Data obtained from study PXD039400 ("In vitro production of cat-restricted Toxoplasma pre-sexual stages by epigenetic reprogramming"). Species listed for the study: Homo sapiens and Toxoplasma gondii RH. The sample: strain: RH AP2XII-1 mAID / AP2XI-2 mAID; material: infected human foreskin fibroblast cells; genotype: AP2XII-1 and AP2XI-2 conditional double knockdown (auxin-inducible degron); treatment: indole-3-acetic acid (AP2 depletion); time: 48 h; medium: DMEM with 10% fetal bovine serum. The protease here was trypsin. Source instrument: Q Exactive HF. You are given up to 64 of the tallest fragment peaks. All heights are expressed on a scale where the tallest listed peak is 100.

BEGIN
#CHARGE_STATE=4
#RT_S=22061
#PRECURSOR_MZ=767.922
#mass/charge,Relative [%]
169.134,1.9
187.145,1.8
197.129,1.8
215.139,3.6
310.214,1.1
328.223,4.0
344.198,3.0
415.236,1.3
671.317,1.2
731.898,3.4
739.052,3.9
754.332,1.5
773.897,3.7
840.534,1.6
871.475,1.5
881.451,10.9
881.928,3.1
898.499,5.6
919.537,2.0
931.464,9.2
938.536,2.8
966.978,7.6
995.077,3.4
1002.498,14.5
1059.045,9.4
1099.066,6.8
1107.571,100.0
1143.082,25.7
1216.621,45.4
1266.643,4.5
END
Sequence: TLLLPVFAPLAAVSEGRPVFHVFSDTER
ID confidence: 90%
Elemental formula: C143H222N36O39; Monoisotopic mass: 3067.6495 Da; Bond coverage: 12 of 27; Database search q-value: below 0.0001; Measured neutral mass: 3067.659 Da
Matched peaks:
754.332	y6
773.897	y13 2+
881.928	y15 2+ +SE
931.464	y16 2+ +V
966.978	y17 2+ +A
1002.498	y18 2+ +A
1059.045	y19 2+ +L
1107.571	y20 2+ +P
1143.082	y21 2+ +A
1216.621	y22 2+ +F
215.139	b2 +TL
328.223	b3 +L
1099.066	y20-NH3 2+
197.129	b2-H2O
310.214	b3-H2O
187.145	a2
344.198	int(PVF)
415.236	int(PVFA)